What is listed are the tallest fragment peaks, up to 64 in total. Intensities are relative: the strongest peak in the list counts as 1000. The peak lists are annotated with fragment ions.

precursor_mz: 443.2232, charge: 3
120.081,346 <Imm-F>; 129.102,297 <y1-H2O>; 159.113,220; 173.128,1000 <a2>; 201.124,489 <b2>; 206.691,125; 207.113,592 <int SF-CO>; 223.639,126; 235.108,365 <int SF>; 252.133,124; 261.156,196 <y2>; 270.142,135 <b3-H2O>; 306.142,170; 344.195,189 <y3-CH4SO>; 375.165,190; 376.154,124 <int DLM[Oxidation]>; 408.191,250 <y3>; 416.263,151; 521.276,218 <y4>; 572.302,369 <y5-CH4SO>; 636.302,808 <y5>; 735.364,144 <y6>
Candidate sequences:
* SLSFASVDLM[Oxidation]NK, 0.99
Mods: oxidation on M10; Formula: C57H94N14O20S; Calculated mass: 1326.6490 Da; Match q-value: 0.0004

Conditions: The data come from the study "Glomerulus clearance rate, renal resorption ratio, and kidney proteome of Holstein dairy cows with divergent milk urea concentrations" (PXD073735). The sample was prepared from Bos taurus. Experimental condition: strain: German Holstein; material: kidney cortex and medulla; medium: total mixed ration, 15% crude protein. Protein digestion was performed with trypsin. These spectra were measured on Q Exactive HF.